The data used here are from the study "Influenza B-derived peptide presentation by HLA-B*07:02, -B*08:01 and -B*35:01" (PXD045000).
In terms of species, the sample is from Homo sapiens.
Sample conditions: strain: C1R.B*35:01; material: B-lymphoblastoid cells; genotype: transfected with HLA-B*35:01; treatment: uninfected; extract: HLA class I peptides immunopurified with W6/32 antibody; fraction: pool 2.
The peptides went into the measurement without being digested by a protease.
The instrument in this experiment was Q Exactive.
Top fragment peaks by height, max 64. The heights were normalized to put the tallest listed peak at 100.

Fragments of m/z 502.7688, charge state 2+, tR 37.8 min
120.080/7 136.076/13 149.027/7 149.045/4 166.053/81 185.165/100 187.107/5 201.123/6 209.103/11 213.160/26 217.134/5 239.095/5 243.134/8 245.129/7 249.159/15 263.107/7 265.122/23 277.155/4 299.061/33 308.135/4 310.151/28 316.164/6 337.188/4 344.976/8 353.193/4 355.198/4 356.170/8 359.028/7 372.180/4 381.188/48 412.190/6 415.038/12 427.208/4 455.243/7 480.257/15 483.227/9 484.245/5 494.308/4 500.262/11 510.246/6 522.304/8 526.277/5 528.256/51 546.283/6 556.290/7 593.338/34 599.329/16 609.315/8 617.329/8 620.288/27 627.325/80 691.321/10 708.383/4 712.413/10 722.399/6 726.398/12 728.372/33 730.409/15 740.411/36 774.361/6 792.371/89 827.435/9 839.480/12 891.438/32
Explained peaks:
120.08: imm. F
166.05: y1
185.17: a2
201.12: y2-CH4SO
209.10: int(AH)
213.16: b2
265.12: y2
310.15: int(TAH)
356.17: int(HAF)
381.19: int(TAHA)
412.19: y3
427.21: int(AHAF)
455.24: int(HAFV)
483.23: y4
494.31: a5
522.30: b5
556.29: y5-CH4SO
593.34: b6
620.29: y5
627.33: y6-CH4SO
691.32: y6
712.41: a7
722.40: b7-H2O
728.37: y7-CH4SO
740.41: b7
774.36: y7-H2O
792.37: y7
839.48: b8
891.44: y8
Proposed peptides:
#1 IVTAHAFVM(ox) [0.99]
Theoretical neutral mass: 1003.5161 Da | Matched intensity: 69% | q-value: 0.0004 | Source protein: Cytochrome c oxidase subunit 1 (MT-CO1, P00395) | Species: Homo sapiens | Order taken from the database: none